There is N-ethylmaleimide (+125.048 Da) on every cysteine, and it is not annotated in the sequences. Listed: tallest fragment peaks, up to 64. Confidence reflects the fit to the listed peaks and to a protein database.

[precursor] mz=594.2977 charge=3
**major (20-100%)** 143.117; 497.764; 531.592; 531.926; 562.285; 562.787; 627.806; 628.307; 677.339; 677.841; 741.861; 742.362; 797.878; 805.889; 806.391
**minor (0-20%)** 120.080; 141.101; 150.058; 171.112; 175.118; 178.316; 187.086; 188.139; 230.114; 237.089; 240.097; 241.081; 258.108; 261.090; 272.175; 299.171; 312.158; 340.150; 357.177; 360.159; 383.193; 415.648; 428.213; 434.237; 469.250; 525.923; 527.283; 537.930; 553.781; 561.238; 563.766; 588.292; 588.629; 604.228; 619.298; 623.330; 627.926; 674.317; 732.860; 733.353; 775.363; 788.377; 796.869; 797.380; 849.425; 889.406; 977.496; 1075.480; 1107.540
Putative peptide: GLQEVMEGASRPGFFR
Estimated confidence: very high, 99%
Molecular formula: C78H121N23O23S
Theoretical neutral mass: 1779.8726 Da
Bonds covered: 10 of 15
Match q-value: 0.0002
Assignments: b12++ 628.307, y11++ 627.806, y13++ 741.861, a2+ 143.117, y12++ 677.339, y9++ 497.764, y14++ 805.889, y10++ isotope 562.787, y10++ 562.285, y14-NH3++ 797.380, b2+ 171.112, internal QE 258.108, b3+ 299.171, y5+ 623.330, b4+ 428.213, y13-NH3++ 733.353, b5+ 527.283, y1+ 175.118, y13-H2O++ 732.860, internal ME 261.090, y3+ 469.250, y9-NH3+ 977.496, prec-H2O+++ 588.292, F immonium 120.080, internal QEV 357.177, internal QE-CO 230.114, internal QE-H2O 240.097, b12-H2O++ 619.298, internal EVM 360.159
Likely also present: IWNTIGECK/2 at m/z 594.79, with y5+ 674.317, y6+ 775.363, y7+ 889.406, y8+ 1075.480

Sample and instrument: The study covers Yarrowia lipolytica and Rhodotorula toruloides. Conditions of this sample: strain: IFO0880; material: cells; method: label-free data-dependent acquisition, Orbitrap Fusion Lumos. Proteins were digested with trypsin. Which fragmentation method? HCD.